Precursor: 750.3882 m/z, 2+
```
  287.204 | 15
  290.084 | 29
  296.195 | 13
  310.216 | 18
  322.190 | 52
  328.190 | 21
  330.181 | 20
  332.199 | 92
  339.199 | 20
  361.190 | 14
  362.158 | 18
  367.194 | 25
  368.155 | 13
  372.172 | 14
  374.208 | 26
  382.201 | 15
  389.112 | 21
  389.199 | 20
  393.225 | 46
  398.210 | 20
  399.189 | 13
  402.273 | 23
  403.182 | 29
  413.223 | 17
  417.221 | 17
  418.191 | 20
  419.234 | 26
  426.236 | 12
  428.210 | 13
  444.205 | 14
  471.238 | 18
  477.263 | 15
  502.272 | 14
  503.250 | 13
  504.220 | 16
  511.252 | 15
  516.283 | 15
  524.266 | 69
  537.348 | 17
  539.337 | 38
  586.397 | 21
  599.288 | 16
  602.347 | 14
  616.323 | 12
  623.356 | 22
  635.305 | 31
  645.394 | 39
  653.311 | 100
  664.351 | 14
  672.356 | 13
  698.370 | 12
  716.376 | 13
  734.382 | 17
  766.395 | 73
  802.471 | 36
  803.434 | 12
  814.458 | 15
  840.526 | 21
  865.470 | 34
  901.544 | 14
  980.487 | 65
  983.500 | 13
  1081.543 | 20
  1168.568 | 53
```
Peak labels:
653.311,y5
332.199,b3
766.395,y6
524.266,y4
980.487,y8
1168.568,y10
322.190,y2
393.225,y3
865.470,y7
635.305,b6
403.182,int(STDV)
419.234,b4
328.190,int(DVI)
1081.543,y9
734.382,b7
502.272,b5-H2O
716.376,b7-H2O
Top hit: AFLSTDVIEMAFR, probability 99%
Modifications: none
Formula: C68H106N16O20S
Calculated monoisotopic mass: 1498.7490 Da
Mass error: +8.6 ppm
Intensity explained: 47%
Source protein: GYF domain-containing protein (LOC123426294, A0A8I6WKE5)
Taxon: Hordeum vulgare

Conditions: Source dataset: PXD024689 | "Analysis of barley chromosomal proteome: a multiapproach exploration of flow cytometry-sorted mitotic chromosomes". This sample is of Hordeum vulgare origin. The sample: strain: Morex. Protein cleavage by trypsin. Which instrument? maXis.